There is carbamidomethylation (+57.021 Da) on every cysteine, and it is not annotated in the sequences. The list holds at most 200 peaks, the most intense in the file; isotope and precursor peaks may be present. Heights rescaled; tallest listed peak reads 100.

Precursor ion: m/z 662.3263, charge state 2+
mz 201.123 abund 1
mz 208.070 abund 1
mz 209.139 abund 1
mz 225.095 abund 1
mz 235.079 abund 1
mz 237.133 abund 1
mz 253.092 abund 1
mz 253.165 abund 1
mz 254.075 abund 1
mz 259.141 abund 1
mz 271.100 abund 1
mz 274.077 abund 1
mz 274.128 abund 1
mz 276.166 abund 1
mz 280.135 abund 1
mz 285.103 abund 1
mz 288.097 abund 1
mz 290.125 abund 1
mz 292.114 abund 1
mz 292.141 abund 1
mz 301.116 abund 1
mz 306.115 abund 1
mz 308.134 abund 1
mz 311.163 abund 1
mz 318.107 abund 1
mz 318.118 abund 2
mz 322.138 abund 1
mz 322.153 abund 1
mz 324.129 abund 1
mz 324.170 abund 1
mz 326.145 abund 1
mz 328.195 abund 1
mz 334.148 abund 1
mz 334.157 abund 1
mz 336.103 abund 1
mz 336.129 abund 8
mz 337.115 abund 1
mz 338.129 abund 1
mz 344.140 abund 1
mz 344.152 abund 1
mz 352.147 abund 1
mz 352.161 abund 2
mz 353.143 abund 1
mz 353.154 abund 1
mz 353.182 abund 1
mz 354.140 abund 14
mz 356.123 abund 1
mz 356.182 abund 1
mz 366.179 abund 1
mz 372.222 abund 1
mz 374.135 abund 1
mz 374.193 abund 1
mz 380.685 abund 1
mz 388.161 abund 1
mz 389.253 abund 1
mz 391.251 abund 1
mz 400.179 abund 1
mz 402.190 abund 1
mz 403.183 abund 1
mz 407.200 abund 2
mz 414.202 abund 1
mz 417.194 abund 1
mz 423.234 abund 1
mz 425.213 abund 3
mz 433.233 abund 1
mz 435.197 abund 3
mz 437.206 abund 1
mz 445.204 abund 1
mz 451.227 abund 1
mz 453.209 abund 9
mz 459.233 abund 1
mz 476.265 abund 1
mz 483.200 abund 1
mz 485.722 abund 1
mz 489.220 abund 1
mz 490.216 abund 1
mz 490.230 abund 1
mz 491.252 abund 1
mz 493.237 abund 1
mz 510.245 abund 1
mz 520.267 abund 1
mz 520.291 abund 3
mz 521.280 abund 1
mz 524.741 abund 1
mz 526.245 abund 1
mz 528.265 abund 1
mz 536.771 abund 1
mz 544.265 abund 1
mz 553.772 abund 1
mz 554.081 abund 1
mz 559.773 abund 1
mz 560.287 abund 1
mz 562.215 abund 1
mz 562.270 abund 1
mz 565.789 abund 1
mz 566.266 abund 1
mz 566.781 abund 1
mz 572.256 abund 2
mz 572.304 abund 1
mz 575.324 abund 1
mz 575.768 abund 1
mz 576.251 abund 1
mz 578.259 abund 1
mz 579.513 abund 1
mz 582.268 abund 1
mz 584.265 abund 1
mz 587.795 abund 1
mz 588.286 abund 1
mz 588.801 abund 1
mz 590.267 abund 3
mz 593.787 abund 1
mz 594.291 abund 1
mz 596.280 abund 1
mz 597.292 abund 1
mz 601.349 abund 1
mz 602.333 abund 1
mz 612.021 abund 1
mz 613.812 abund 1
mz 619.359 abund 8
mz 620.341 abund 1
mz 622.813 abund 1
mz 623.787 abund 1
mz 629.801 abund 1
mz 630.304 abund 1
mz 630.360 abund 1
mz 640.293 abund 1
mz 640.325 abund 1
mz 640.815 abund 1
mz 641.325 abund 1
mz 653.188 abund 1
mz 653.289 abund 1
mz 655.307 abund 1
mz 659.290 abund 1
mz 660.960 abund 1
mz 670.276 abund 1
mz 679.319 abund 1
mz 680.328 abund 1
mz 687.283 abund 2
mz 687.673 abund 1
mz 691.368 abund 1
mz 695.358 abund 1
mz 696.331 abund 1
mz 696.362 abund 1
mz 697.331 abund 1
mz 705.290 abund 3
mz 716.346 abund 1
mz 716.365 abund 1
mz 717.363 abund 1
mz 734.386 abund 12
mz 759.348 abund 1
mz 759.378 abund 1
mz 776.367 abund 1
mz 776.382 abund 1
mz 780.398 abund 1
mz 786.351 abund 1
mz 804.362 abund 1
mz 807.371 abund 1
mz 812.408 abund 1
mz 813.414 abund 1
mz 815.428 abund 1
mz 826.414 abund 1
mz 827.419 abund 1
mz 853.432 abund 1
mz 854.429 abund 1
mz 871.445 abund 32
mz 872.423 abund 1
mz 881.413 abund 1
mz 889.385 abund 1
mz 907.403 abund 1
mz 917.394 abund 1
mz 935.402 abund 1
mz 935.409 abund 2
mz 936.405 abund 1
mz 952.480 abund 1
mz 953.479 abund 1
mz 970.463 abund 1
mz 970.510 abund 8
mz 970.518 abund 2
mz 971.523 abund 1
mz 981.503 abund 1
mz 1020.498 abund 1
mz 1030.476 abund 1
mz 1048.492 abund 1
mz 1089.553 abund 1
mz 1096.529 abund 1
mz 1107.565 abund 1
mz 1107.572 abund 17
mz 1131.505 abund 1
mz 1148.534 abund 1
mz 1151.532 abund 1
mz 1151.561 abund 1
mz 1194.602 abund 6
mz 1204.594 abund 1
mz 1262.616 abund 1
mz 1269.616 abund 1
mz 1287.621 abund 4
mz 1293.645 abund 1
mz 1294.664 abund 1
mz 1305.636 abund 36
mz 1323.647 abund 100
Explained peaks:
ion	m/z
y2	276.166
y3	389.253
y4	520.291
y5	619.359
y6	734.386
y7	871.445
y8	970.510
y9	1107.572
y10	1194.602
b3	354.140
b4	453.209
b5	590.267
b6	705.290
b6(2+)	353.154
b7	804.362
b8	935.409
b9	1048.492
y2-NH3	259.141
y3-NH3	372.222
y5-H2O	601.349
y5-NH3	602.333
y7-H2O	853.432
y9-H2O	1089.553
b3-H2O	336.129
b4-H2O	435.197
b5-H2O	572.256
b6-H2O	687.283
b7-H2O	786.351
b8-H2O	917.394
b9-H2O	1030.476
b10-H2O(2+)	566.266
a3	326.145
a4	425.213
a5	562.270
a7	776.367
a8	907.403
a9	1020.498
p	1323.647
int HV-CO	209.139
int HV	237.133
int HD	253.092
int VHD	352.161
int HVH	374.193
int VHDV	451.227
int HDVM	483.200
int HVHD	489.220
b8 13C	936.405
Putative peptide: ESHVHDVMITR (confidence 99%)
Mass error: -1.6 ppm; Bond coverage: 9 of 10; Source protein: Inosine-5'-monophosphate dehydrogenase (guaB, A0A0H3C768); Measured neutral mass: 1322.638 Da

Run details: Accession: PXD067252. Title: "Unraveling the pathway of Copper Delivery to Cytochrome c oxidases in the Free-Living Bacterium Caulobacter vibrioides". The sample was prepared from Caulobacter vibrioides NA1000. Sample conditions: strain: NA1000; material: whole cells. Proteins were subjected to digestion with trypsin. The peptides were measured on timsTOF Pro.